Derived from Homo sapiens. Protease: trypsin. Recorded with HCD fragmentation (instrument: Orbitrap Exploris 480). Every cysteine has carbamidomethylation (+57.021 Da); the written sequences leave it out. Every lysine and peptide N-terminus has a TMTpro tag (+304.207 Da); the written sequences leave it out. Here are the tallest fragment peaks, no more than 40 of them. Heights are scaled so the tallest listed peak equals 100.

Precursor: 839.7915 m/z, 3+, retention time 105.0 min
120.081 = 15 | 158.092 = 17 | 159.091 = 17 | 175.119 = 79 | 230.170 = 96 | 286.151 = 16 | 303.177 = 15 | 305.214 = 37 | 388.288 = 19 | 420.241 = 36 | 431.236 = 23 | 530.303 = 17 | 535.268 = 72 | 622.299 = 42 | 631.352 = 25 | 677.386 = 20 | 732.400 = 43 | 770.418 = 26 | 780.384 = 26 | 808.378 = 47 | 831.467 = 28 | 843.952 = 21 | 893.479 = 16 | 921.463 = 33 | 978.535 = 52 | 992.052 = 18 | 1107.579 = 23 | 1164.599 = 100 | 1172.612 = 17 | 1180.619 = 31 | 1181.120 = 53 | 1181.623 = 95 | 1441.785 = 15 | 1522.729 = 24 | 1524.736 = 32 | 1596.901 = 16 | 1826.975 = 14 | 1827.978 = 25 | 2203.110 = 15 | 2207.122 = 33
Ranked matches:
1. DDSWLKGEFVTTVQQR, 99%
PTMs: only the fixed ones
Molecular formula: C100[13C]14H179N25[15N]4O34
Matched intensity: 65%
Bonds covered: 15 of 15
Measured neutral mass: 2516.353 Da
Order not fixed by the main ion series: none
Identified fragments: 175.119 y1, 303.177 y2, 431.236 y3, 530.303 y4, 631.352 y5, 732.400 y6, 831.467 y7, 978.535 y8, 1107.579 y9, 1164.599 y10, 1596.901 y11, 992.052 y14²⁺, 420.241 b1, 535.268 b2, 622.299 b3, 808.378 b4, 921.463 b5, 677.386 b6²⁺, 770.418 b8²⁺, 843.952 b9²⁺, 893.479 b10²⁺, 158.092 y1-NH3, 286.151 y2-NH3, 780.384 a4, 120.081 Imm-F, 159.091 Imm-W, 305.214 whole tag